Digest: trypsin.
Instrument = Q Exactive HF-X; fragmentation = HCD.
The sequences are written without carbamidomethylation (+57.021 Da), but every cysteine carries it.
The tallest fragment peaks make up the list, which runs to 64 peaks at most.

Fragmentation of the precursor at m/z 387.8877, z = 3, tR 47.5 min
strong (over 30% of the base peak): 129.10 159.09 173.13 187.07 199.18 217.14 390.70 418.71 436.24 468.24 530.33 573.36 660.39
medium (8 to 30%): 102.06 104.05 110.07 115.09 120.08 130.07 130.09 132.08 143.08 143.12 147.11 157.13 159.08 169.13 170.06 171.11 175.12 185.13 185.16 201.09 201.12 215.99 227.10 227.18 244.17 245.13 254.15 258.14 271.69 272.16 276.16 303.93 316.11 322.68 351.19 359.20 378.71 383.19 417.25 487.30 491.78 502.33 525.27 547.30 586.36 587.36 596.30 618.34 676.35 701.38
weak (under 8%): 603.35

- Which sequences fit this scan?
  LIVAM[Oxidation]MKPSR
Conf.: 0.95

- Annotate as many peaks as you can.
  104.05 = Imm-M | 175.12 = y1 | 199.18 = a2 | 227.18 = b2 | 351.19 = y6-CH4SO^2+ | 359.20 = y3 | 383.19 = y6^2+ | 418.71 = y7^2+ | 436.24 = y8-CH4SO^2+ | 468.24 = y8^2+ | 487.30 = y4 | 618.34 = y5 | 701.38 = y6-CH4SO

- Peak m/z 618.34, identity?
  m/z 618.34 is labelled y5, which refers to the last 5 residues (MKPSR), charge 1+.

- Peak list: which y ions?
  y1, y3, y4, y5, y6, y7 and y8.